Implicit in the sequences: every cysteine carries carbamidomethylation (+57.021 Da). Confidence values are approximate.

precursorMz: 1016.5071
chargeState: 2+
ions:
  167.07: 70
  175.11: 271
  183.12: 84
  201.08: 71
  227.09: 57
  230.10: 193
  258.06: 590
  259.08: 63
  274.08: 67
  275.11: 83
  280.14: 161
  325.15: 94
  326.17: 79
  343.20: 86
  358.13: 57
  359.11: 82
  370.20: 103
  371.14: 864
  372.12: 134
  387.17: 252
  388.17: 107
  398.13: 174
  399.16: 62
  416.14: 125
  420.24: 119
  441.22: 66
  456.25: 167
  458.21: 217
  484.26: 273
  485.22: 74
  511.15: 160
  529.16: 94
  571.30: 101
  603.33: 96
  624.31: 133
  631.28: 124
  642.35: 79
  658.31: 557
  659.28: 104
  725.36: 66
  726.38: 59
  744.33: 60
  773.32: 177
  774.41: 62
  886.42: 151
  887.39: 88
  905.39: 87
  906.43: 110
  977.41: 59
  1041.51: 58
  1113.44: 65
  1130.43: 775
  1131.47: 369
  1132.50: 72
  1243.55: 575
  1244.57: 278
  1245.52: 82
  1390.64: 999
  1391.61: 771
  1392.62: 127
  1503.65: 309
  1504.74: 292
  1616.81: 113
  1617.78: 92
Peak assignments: y1 = 175.11, y3 = 387.17, y4 = 458.21, y5 = 571.30, y6 = 658.31, y7 = 773.32, y8 = 886.42, y10 = 1130.43, y11 = 1243.55, y12 = 1390.64, y13 = 1503.65, y14 = 1616.81, b4 = 416.14, b5 = 529.16, b6 = 642.35, y3-17 = 370.20, y4-17 = 441.22, y10-17 = 1113.44, b4-18 = 398.13, b5-18 = 511.15, b6-18 = 624.31, b4-18 M+1 = 399.16, y6 M+1 = 659.28, y7 M+1 = 774.41, y8 M+1 = 887.39, y10 M+1 = 1131.47, y11 M+1 = 1244.57, y12 M+1 = 1391.61, y13 M+1 = 1504.74, y14 M+1 = 1617.78
Best candidate: SAPCLIFIDEIDSIAPDR - 99%
Elemental formula: C89H142N22O30S
Calculated mass: 2030.9983 Da
Explained intensity: 62%
Cleavages seen: 12 of 17
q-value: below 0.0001
Protein: Vesicle-fusing ATPase (Tery_2337, Q112L7)
Protein's organism: Trichodesmium erythraeum

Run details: Sample: Trichodesmium erythraeum IMS101. Experimental condition: strain: IMS101. The digestion used trypsin. The instrument in this experiment was Orbitrap Fusion. Low-resolution MS/MS; allow 0.5 m/z on fragment masses.